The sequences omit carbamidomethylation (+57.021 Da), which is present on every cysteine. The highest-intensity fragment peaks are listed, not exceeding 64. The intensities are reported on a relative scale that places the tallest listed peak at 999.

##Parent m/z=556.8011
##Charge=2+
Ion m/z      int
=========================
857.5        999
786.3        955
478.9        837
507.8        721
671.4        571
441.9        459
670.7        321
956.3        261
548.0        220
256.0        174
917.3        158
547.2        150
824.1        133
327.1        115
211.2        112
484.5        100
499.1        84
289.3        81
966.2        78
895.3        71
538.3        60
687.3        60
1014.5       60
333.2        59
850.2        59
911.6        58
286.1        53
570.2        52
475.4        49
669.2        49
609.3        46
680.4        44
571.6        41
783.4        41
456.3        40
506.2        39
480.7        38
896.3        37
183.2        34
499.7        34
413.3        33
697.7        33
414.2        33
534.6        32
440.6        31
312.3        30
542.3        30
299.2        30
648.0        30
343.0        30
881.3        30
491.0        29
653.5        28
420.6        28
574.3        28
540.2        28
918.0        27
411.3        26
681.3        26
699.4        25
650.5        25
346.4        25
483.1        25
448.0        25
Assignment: GVVADPDGLAAK
Assignment confidence: near certain
Calculated mass: 1111.5873 Da | Precursor mass error: +0.3 ppm | Matched intensity: 61% | Backbone bonds with an ion: 8 of 11 | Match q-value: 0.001 | Taxon: Oryza sativa | Precursor neutral mass: 1111.588 Da | Order taken from the database: G1-V2, D7-L9
Ions assigned: 857.5: y9, 786.3: y8, 478.9: y10^2+, 671.4: y7, 441.9: b5, 956.3: y10, 548.0: prec-H2O^2+, 256.0: b3, 824.1: b9, 327.1: b4, 289.3: y3, 966.2: b11, 895.3: b10, 896.3: b10 13C, 299.2: a4, 574.3: y6

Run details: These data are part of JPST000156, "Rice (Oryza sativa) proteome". Sample species: Oryza sativa. Sample details: material: undifferentiated cultured cells; extract: tryptic digest; fraction: SCX fraction 1. The peptides result from digestion with trypsin. Tandem mass spectra were obtained on LTQ Orbitrap. MS2 resolution: low (0.5 m/z tolerance).